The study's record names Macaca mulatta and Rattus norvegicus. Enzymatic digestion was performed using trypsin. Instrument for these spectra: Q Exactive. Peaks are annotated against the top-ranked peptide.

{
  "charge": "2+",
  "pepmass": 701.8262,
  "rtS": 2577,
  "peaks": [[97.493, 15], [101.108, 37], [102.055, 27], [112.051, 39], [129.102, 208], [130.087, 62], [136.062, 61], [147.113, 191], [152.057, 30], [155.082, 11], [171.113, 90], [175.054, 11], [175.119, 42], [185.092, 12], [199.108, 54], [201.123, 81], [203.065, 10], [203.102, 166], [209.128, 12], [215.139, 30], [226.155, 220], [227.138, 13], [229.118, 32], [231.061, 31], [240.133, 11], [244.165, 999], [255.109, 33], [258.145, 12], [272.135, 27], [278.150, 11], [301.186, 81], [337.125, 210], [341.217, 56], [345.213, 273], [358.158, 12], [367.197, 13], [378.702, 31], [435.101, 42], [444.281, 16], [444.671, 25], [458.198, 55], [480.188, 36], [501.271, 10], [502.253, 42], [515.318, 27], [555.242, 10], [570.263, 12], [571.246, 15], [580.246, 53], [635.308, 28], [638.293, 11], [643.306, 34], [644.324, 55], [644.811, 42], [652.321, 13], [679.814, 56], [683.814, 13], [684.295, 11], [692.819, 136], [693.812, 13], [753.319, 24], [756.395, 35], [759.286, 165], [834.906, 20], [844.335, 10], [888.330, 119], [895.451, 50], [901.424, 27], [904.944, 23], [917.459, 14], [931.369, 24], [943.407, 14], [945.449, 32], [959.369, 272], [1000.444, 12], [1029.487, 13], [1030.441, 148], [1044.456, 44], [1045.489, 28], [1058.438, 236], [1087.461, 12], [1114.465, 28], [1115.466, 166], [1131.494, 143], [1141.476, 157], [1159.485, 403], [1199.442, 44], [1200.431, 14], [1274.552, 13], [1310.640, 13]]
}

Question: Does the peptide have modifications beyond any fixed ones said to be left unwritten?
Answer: No reportable modification.

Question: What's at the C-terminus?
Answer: Lysine, K.

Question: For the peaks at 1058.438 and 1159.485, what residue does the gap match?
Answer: A difference of 101.047 is observed; it matches threonine (T), residue mass 101.048.

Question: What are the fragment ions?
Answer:
147.113: y1
244.165: y2
345.213: y3
444.281: y4
515.318: y5
945.449: y9
272.135: b2
458.198: b4
759.286: b7
888.330: b8
444.671: b8^2
959.369: b9
480.188: b9^2
1058.438: b10
1159.485: b11
580.246: b11^2
129.102: y1-H2O
130.087: y1-NH3
226.155: y2-H2O
227.138: y2-NH3
635.308: y12-H2O^2
255.109: b2-NH3
1141.476: b11-H2O
571.246: b11-H2O^2
931.369: a9
1030.441: a10
1131.494: a11
692.819: precursor-H2O^2
171.113: int AV
199.108: int TP
201.123: int VT
101.108: imm. K
102.055: imm. E

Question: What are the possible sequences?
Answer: DRGEGEDEAVTPK
Certainty: very strong

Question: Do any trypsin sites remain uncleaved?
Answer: 1, namely after R2.